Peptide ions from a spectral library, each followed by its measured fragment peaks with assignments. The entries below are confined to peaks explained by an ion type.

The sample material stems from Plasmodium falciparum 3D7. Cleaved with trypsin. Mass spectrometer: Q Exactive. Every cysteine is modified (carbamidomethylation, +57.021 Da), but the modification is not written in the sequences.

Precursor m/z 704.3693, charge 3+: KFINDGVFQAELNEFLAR
[1249.6208] 10 = b11;
[1232.6000] 6 = b11-NH3;
[1190.6182] 11 = y10;
[1173.5951] 12 = y10-NH3;
[1172.6071] 8 = y10-H2O;
[1120.5809] 14 = b10;
[1062.5591] 65 = y9;
[1049.5413] 12 = b9;
[1045.5363] 9 = y9-NH3;
[991.5220] 50 = y8;
[973.5096] 9 = y8-H2O;
[921.4842] 29 = b8;
[862.4785] 82 = y7;
[845.4561] 10 = y7-NH3;
[774.4153] 94 = b7;
[756.4062] 9 = b7-H2O;
[749.3943] 100 = y6;
[746.4227] 12 = a7;
[732.3691] 13 = y6-NH3;
[675.3442] 18 = b6;
[635.3521] 37 = y5;
[617.3426] 9 = y5-H2O;
[506.3093] 56 = y4;
[504.2454] 6 = internal-LNEF;
[489.2819] 6 = y4-NH3;
[391.1615] 17 = internal-NEF;
[389.2549] 11 = b3;
[386.1674] 12 = internal-NDGV;
[371.2451] 7 = b3-H2O;
[359.2408] 24 = y3;
[357.1759] 9 = internal-ELN;
[347.1718] 6 = internal-FQA;
[343.1612] 6 = internal-IND;
[342.2158] 7 = y3-NH3;
[339.1664] 5 = internal-ELN-H2O;
[287.0991] 11 = internal-NDG;
[276.1695] 5 = b2;
[276.1346] 45 = internal-FQ;
[261.1601] 8 = internal-FI;
[246.1563] 27 = y2;
[244.0930] 15 = internal-NE;
[233.1653] 9 = internal-FI-CO;
[230.0774] 12 = internal-ND;
[228.1346] 14 = internal-IN;
[226.0823] 6 = internal-NE-H2O;
[216.0984] 5 = internal-NE-CO;
[200.1395] 7 = internal-IN-CO;
[175.1192] 43 = y1;
[158.0925] 7 = y1-NH3
Probability correct: 99%

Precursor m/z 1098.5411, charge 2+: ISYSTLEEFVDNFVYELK
[1832.8918] 10 = y15;
[1745.8751] 13 = y14;
[1644.8169] 26 = y13;
[1531.7271] 49 = y12;
[1513.7159] 11 = y12-H2O;
[1402.6870] 40 = y11;
[1273.6473] 42 = y10;
[1126.5757] 38 = y9;
[1027.5089] 47 = y8;
[912.4808] 34 = y7;
[798.4411] 15 = y6;
[651.3708] 42 = y5;
[552.3028] 100 = y4;
[534.2571] 37 = b5-H2O;
[476.2140] 31 = internal-FVDN;
[433.2082] 12 = b4-H2O;
[406.1607] 10 = internal-EEF;
[392.1813] 10 = internal-VYE;
[389.2393] 23 = y3;
[377.1456] 40 = internal-DNF;
[371.2281] 26 = y3-H2O;
[364.1854] 12 = b3;
[361.1874] 14 = internal-NFV;
[346.1756] 37 = b3-H2O;
[338.1340] 17 = internal-SYS;
[320.1241] 26 = internal-SYS-H2O;
[293.1128] 29 = internal-YE;
[262.1185] 12 = internal-NF;
[260.1969] 54 = y2;
[259.0925] 15 = internal-EE;
[251.1026] 48 = internal-SY;
[243.1341] 22 = internal-LE;
[233.0918] 13 = internal-SY-H2O;
[230.0771] 15 = internal-DN;
[223.1078] 45 = internal-SY-CO;
[215.1391] 32 = internal-TL;
[201.1232] 33 = b2;
[197.1285] 11 = internal-TL-H2O;
[187.1442] 22 = internal-TL-CO;
[173.1286] 18 = a2
Probability correct: 99%